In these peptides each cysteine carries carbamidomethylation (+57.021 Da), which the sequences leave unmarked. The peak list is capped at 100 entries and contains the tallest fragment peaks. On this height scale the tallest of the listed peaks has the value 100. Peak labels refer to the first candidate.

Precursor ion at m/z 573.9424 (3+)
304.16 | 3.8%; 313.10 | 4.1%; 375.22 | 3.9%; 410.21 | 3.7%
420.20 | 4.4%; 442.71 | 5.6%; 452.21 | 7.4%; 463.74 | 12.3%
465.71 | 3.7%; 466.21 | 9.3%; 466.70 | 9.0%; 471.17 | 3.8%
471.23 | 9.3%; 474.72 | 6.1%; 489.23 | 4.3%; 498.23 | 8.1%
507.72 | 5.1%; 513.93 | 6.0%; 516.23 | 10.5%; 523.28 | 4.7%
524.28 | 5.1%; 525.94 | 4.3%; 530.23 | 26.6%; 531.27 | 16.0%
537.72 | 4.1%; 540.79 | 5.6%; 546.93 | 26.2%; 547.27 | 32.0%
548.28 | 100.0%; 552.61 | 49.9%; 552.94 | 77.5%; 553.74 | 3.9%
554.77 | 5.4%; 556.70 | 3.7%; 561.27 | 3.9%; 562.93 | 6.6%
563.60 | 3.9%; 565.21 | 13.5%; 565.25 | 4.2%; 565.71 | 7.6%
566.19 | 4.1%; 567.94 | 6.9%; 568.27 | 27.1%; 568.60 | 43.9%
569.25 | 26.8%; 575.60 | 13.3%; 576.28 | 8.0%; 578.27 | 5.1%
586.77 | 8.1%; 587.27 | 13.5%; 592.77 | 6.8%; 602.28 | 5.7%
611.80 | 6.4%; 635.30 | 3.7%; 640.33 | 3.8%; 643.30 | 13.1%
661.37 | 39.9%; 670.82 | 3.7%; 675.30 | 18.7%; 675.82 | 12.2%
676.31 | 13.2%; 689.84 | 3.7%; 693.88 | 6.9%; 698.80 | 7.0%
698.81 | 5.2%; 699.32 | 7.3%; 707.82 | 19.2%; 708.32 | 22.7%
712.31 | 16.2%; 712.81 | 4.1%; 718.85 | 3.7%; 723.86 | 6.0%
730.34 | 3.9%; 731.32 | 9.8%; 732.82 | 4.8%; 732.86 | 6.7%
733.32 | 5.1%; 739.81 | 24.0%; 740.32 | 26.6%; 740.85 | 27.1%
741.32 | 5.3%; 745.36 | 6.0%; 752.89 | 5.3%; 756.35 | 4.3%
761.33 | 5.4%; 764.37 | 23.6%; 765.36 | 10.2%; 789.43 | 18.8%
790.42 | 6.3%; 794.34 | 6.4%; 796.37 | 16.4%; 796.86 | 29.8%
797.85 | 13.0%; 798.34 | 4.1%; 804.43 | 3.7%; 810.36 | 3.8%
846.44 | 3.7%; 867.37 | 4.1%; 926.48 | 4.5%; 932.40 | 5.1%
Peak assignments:
  304.16 y2 +ER
  548.28 y4 +PF
  661.37 y5 +L
  789.43 y6 +Q
  926.48 y7 +H
  463.74 y7++
  675.30 y10++ +M[+15.9949]M[+15.9949]E
  739.81 y11++ +E
  796.37 y12++ +I
  794.34 b6
  466.21 b7++ +H
  530.23 b8++ +Q
  586.77 b9++ +L
  635.30 b10++ +P
  592.77 y9-H2O++
  643.30 y10-CH4SO++
  707.82 y11-CH4SO++
  731.32 y11-NH3++
  764.37 y12-CH4SO++
  578.27 b9-NH3++
  552.61 p-CH4SO+++
  567.94 p-H2O+++
  568.27 p-NH3+++
  552.94 p-CH4SO+++ isotope
  568.60 p-NH3+++ isotope
  708.32 y11-CH4SO++ isotope
  796.86 y12++ isotope
Assignment: KIEM[+15.9949]M[+15.9949]EHQLPFER
P(correct): 99%
Also possible: none
Molecular formula: C74H118N20O23S2; Monoisotopic mass: 1718.8120 Da; Explained intensity: 52%; Bond coverage: 9 of 12; Neutral mass: 1718.805 Da

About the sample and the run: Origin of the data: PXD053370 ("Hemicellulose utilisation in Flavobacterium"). Sampled organism(s): Flavobacterium sp. F52. Recorded for this sample: strain: DSM2064 (UW101); material: whole cells; medium: minimal A medium with glucose. Digestion protease: trypsin. Mass spectrometer: Orbitrap Fusion.